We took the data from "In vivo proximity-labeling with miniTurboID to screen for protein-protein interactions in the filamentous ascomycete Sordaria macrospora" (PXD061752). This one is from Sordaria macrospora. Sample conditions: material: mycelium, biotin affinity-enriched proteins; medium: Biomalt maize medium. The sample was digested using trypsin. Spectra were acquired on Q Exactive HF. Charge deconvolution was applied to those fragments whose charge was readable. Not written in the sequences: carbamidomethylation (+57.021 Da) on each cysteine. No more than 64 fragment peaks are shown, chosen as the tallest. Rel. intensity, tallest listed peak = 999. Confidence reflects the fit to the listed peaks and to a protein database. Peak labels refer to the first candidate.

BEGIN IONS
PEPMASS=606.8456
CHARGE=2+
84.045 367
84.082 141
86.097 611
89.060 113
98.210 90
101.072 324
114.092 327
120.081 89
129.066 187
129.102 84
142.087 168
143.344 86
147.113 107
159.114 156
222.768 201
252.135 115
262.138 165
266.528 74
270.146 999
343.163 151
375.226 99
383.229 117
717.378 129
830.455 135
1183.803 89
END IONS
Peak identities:
147.11  y1
262.14  y2
375.23  y3
717.38  y6
830.46  y7
142.09  b1
270.15  b2
383.23  b3
129.10  y1-H2O
252.14  b2-H2O
114.09  a1
343.16  IDN internal
84.05  imm. Q-NH3
84.08  imm. K-NH3
86.10  imm. L/I
101.07  imm. Q
Best candidate: (fo)-IQLIDNLLDK
Confidence: 0.85
Formula: C54H93N13O18; Theoretical neutral mass: 1211.6762 Da; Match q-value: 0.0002; Protein's organism: Sordaria macrospora; Measured neutral mass: 1211.677 Da; Order not shown by the fragments: D5-L7